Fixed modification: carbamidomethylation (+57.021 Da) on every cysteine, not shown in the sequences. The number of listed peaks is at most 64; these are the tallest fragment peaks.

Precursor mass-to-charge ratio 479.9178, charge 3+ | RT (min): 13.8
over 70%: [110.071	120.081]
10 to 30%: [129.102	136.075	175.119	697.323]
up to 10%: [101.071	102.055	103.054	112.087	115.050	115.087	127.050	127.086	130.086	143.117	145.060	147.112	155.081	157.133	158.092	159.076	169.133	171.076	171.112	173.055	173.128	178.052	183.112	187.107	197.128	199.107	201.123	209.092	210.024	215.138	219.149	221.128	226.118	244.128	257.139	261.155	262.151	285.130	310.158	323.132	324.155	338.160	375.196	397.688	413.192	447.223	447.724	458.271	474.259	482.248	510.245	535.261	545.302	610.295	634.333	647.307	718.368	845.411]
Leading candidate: HFAGPHFVAVNNK (prob. 99%)
Modifications: none
Formula: C67H96N20O16
Calculated mass: 1436.7313 Da
Precursor mass error: +0.2 ppm
Intensity explained: 64%
Bonds covered: 9 of 12
Observed mass: 1436.732 Da
What each peak is: y1 at 147.112; y2 at 261.155; y3 at 375.196; y5 at 545.302; b2 at 285.130; b4 at 413.192; b5 at 510.245; b6 at 647.307; b6^2+ at 324.155; b7^2+ at 397.688; b8^2+ at 447.223; y1-H2O at 129.102; y1-NH3 at 130.086; y2-NH3 at 244.128; b3-H2O at 338.160; a2 at 257.139; a5 at 482.248; int GP-CO at 127.086; int VA-CO at 143.117; int GP at 155.081; int VA at 171.112; int AGP at 226.118; Imm-H at 110.071; Imm-F at 120.081

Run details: The analysed material came from Mus musculus. The study asks how maternal exposure to aristolochic acid I disturbs P-body assembly and RNA metabolism in neonatal mouse oocytes during primordial follicle formation. DDX6 immunoprecipitation followed by mass spectrometry was used to identify RNA-processing proteins associated with this P-body core component. Recorded for this sample: extract: DDX6 immunoprecipitation. Proteins were digested with trypsin. The spectra come from Q Exactive HF, and fragmentation was by HCD.